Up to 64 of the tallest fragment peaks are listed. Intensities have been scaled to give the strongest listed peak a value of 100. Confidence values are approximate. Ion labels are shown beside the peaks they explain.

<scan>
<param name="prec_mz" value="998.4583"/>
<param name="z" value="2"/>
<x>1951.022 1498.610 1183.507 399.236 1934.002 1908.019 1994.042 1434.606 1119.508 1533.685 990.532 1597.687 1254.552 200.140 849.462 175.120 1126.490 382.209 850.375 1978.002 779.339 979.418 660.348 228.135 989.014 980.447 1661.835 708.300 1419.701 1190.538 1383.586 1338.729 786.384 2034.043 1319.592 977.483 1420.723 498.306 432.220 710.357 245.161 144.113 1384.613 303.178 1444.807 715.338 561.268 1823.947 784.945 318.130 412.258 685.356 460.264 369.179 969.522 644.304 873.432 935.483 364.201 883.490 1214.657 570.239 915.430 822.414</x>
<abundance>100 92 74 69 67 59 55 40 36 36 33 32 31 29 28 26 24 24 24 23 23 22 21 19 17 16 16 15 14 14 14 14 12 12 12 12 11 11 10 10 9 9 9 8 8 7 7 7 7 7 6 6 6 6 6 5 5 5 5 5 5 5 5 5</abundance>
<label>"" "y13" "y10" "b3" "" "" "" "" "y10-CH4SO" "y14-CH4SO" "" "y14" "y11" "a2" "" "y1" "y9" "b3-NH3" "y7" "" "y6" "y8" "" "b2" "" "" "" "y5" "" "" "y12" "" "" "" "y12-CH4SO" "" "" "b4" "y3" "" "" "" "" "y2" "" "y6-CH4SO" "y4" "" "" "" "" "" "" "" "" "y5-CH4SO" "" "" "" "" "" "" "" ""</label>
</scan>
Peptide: NIK[Carbamyl]VDEAGFEAAM[Oxidation]EEQR (90%)
Modified residues: carbamylation on K3 and oxidation on M13; Formula: C82H130N24O32S; Calculated monoisotopic mass: 1994.9004 Da; Error: +0.8 ppm; Backbone bonds with an ion: 15 of 16; Protein match: Alanine--tRNA ligase (alaS, A0A7H8UDQ4); Location: 417-433; Precursor neutral mass: 1994.902 Da; Order not fixed by the main ion series: N1-I2

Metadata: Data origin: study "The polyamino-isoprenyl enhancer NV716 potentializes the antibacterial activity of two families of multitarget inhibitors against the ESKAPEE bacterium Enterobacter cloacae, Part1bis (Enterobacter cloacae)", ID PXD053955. Taxonomy: Enterobacter cloacae. The sample: strain: ATCC 23355; material: cell lysate; extract: streptavidin enrichment of click-labelled proteins. Cleaved with trypsin. Recorded on Q Exactive Plus. Note that fragments of known charge are reported as if singly charged.